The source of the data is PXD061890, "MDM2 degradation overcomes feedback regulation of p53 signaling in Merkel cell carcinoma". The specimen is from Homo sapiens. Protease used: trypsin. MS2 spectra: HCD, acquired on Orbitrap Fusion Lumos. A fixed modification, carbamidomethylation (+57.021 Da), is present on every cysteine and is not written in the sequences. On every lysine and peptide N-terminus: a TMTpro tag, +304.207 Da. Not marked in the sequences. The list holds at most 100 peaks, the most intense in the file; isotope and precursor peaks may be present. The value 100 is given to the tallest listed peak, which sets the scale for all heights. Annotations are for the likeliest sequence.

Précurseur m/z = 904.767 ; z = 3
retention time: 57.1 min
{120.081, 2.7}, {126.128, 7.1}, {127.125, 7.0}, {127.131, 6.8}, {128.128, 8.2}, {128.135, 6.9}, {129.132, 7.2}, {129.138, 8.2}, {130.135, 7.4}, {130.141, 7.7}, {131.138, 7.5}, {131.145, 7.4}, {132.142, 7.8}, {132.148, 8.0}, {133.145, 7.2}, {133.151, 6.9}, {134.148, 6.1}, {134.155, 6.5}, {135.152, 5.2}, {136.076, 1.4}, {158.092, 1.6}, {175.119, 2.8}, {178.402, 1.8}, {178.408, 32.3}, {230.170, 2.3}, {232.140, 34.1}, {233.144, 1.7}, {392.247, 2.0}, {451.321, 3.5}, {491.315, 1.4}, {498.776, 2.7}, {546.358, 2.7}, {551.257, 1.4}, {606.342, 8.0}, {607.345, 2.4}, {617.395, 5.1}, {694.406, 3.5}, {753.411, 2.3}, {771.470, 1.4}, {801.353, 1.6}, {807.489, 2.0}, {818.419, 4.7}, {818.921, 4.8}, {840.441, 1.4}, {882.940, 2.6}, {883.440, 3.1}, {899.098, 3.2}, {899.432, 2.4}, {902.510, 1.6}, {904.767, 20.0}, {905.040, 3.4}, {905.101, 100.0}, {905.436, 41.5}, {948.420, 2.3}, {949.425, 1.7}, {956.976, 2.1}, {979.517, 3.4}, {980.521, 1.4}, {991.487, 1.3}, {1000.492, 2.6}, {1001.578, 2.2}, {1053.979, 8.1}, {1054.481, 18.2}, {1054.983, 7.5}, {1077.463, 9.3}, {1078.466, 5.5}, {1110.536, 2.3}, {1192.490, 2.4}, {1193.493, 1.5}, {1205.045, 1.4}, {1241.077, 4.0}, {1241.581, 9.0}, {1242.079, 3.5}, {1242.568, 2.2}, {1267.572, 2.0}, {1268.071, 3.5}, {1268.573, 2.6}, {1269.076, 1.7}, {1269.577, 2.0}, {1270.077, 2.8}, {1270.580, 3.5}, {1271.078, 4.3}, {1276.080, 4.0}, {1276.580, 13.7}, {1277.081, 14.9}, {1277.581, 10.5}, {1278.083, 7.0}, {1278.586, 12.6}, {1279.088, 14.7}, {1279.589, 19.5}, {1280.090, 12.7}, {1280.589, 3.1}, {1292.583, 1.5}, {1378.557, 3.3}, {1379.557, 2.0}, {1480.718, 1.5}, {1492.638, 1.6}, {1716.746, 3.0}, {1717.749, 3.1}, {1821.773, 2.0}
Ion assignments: 175.12 (y1), 232.14 (y2), 551.26 (y5), 801.35 (y7), 948.42 (y8), 1077.46 (y9), 1192.49 (y10), 1378.56 (y12), 1716.75 (y15), 1053.98 (y18^2+), 392.25 (b1), 491.32 (b2), 606.34 (b3), 753.41 (b4), 840.44 (b5), 498.78 (b6^2+), 818.42 (b12^2+), 882.94 (b13^2+), 1241.08 (b19^2+), 158.09 (y1-NH3), 979.52 (b6-NH3), 899.10 (parent-NH3^3+), 904.77 (parent^3+), 120.08 (Imm-F), 136.08 (Imm-Y), 126.13 (reporter), 127.13 (reporter), 127.13 (reporter), 128.13 (reporter), 128.14 (reporter), 129.13 (reporter), 129.14 (reporter), 130.14 (reporter), 130.14 (reporter), 131.14 (reporter), 131.15 (reporter), 132.14 (reporter), 132.15 (reporter), 133.15 (reporter), 133.15 (reporter), 134.15 (reporter), 134.16 (reporter), 135.15 (reporter), 233.14 (y2 isotope), 607.35 (b3 isotope), 818.92 (b12^2+ isotope), 883.44 (b13^2+ isotope), 899.43 (parent-NH3^3+ isotope), 949.43 (y8 isotope), 980.52 (b6-NH3 isotope), 1054.48 (y18^2+ isotope), 1054.98 (y18^2+ 2nd isotope), 1078.47 (y9 isotope), 1193.49 (y10 isotope), 1241.58 (b19^2+ isotope), 1242.08 (b19^2+ 2nd isotope), 1379.56 (y12 isotope), 1717.75 (y15 isotope)
Top hit: SVDFSRPQLGEDEFSYGFDGR
Confidence in the match: high, 99%
Mods: only the fixed ones
Formula: C114[13C]7H175N29[15N]2O40
Theoretical neutral mass: 2711.2788 Da
Intensity explained: 48%
Bonds covered: 14 of 20
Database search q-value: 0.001